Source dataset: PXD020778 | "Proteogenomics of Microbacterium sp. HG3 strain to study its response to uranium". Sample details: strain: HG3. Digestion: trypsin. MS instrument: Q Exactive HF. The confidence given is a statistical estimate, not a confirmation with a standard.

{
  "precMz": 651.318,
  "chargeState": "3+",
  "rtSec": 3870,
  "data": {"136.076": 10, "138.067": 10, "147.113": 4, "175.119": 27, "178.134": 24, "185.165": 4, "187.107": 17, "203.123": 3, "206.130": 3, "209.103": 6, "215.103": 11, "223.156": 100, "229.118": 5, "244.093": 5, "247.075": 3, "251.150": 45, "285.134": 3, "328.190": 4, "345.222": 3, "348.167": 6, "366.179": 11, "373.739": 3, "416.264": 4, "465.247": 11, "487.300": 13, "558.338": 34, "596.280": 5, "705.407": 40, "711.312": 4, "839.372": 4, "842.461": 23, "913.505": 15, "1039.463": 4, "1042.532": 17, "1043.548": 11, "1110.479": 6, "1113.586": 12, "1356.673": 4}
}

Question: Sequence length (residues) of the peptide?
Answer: The peptide has 18 residues.

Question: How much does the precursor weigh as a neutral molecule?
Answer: 1950.932 Da, which is the difference m/z − 1.00728 multiplied by 3.

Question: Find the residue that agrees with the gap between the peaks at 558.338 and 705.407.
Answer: The peaks are 147.069 apart, matching phenylalanine (F) with residue mass 147.068.

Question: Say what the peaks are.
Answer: 175.119 y1 +R; 345.222 y3 +GI; 416.264 y4 +A; 487.300 y5 +A; 558.338 y6 +A; 705.407 y7 +F; 842.461 y8 +H; 913.505 y9 +A; 1042.532 y10 +E; 1113.586 y11 +A; 1356.673 y13 +DQ; 251.150 b2 +HI; 366.179 b3 +D; 465.247 b4 +V; 596.280 b5 +M; 711.312 b6 +D; 839.372 b7 +Q; 1039.463 b9 +AE; 1110.479 b10 +A; 348.167 b3-H2O; 223.156 a2; 187.107 internal DV-CO; 209.103 internal AH; 215.103 internal DV; 229.118 internal ID; 244.093 internal DQ; 247.075 internal MD; 285.134 internal HF; 328.190 internal IDV

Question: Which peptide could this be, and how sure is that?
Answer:
1. HIDVMDQAEAHFAAAGIR - almost certain, 99%

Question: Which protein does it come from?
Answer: DEAD/DEAH box helicase (NMQ05_10520, A0ACD4B272, Microbacterium maritypicum), residues 562 to 579 (shared; other genes: 1).